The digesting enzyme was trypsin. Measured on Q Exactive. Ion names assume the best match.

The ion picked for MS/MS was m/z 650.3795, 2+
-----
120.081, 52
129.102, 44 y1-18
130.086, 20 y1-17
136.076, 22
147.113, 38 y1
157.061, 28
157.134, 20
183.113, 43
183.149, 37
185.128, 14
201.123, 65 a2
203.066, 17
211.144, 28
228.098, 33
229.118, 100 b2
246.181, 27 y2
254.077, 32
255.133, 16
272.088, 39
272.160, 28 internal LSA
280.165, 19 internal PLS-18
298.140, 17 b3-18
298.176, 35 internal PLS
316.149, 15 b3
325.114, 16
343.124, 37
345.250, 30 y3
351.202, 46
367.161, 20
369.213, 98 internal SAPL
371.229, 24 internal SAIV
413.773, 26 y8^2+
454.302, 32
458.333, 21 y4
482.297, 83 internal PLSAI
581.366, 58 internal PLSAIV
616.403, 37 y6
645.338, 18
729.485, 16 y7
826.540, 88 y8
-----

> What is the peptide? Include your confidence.
LDSSAPLSAIVVK
Posterior probability: 99%
Runners-up: none

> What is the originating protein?
Elongation factor G (TDE_0947, Q73P52), residues 295 to 307.

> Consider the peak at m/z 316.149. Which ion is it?
m/z 316.149 is due to b3, that is, the first 3 residues (LDS), charge 1+.

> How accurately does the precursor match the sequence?
theoretical_mz=650.3796; error=-0.1 ppm.

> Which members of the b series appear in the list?
b2 and b3.